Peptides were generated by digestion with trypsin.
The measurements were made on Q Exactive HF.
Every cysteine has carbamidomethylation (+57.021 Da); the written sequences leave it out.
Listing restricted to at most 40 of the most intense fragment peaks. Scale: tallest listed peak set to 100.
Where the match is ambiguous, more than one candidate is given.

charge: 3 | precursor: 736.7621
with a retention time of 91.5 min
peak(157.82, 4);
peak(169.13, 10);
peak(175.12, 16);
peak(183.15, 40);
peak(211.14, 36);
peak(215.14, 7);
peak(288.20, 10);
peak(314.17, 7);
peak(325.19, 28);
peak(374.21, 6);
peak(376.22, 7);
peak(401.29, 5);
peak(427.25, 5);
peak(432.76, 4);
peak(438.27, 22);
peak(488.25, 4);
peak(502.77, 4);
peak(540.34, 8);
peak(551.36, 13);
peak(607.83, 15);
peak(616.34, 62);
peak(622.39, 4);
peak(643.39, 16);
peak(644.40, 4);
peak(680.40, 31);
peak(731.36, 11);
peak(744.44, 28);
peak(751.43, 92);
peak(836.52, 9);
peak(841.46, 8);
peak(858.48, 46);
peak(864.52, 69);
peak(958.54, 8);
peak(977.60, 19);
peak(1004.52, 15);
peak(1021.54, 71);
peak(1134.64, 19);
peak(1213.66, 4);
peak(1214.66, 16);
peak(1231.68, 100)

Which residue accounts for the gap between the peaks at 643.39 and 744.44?
Gap of 101.05 observed, consistent with residue mass 101.05 for threonine (T).

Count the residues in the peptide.
19 residues.

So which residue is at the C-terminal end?
R (arginine).

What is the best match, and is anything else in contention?
PVQILEALLPLYNTNQLLR (99%)

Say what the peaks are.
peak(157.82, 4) n/a;
peak(169.13, 10) a(2);
peak(175.12, 16) y(1);
peak(183.15, 40) internal LP-CO;
peak(211.14, 36) internal LP;
peak(215.14, 7) n/a;
peak(288.20, 10) y(2);
peak(314.17, 7) internal LEA;
peak(325.19, 28) b(3);
peak(374.21, 6) internal PLY;
peak(376.22, 7) n/a;
peak(401.29, 5) y(3);
peak(427.25, 5) internal ILEA;
peak(432.76, 4) n/a;
peak(438.27, 22) b(4);
peak(488.25, 4) internal PLYN;
peak(502.77, 4) y(8)-NH3²⁺;
peak(540.34, 8) n/a;
peak(551.36, 13) b(5);
peak(607.83, 15) y(10)-NH3²⁺;
peak(616.34, 62) y(10)²⁺;
peak(622.39, 4) n/a;
peak(643.39, 16) y(5);
peak(644.40, 4) n/a;
peak(680.40, 31) b(6);
peak(731.36, 11) n/a;
peak(744.44, 28) y(6);
peak(751.43, 92) b(7);
peak(836.52, 9) a(8);
peak(841.46, 8) n/a;
peak(858.48, 46) y(7);
peak(864.52, 69) b(8);
peak(958.54, 8) n/a;
peak(977.60, 19) b(9);
peak(1004.52, 15) y(8)-NH3;
peak(1021.54, 71) y(8);
peak(1134.64, 19) y(9);
peak(1213.66, 4) y(10)-H2O;
peak(1214.66, 16) n/a;
peak(1231.68, 100) y(10)

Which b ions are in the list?
b3, b4, b5, b6, b7, b8 and b9.